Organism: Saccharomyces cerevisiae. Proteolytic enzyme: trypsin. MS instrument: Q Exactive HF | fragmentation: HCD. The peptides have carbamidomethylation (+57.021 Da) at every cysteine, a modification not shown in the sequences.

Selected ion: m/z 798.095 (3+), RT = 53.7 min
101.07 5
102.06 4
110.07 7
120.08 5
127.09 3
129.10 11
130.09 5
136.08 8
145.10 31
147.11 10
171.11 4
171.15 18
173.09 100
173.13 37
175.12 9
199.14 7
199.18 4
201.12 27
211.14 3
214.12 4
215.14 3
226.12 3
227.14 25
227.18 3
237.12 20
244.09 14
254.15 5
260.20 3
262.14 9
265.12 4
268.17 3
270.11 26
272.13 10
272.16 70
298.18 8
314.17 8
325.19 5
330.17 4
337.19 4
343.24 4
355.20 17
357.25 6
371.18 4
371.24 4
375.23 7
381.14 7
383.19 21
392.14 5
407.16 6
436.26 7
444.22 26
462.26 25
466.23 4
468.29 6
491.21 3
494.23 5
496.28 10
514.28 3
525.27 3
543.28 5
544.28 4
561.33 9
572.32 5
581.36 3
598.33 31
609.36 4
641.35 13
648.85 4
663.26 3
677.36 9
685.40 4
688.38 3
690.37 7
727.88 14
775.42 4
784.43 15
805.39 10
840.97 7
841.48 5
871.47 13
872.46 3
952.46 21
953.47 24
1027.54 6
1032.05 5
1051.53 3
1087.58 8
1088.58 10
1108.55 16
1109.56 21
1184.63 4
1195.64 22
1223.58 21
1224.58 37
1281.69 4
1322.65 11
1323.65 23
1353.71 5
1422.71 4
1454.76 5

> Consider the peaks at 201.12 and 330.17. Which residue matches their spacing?
The distance between the peaks is 129.05, which fits the residue mass of glutamate (E), 129.04.

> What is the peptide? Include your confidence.
1. SLEPGDIILTGTPAGVGELKPGDR, 0.99

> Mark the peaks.
175.12 = y(1); 444.22 = y(4); 572.32 = y(5); 685.40 = y(6); 871.47 = y(8); 514.28 = y(10)++; 1195.64 = y(12); 598.33 = y(12)++; 648.85 = y(13)++; 1353.71 = y(14); 677.36 = y(14)++; 1454.76 = y(15); 727.88 = y(15)++; 784.43 = y(16)++; 840.97 = y(17)++; 1032.05 = y(21)++; 688.38 = y(21)+++; 201.12 = b(2); 330.17 = b(3); 775.42 = y(16)-H2O++; 1087.58 = y(22)-H2O++; 466.23 = b(5)-H2O; 173.13 = a(2); 214.12 = int. GVG; 226.12 = int. PAG; 254.15 = int. LTG-H2O; 270.11 = int. PGD; 272.16 = int. LTG; 325.19 = int. PAGV; 383.19 = int. PGDI; 468.29 = int. ELKP; 496.28 = int. PGDII; 609.36 = int. PGDIIL; 102.06 = Imm-E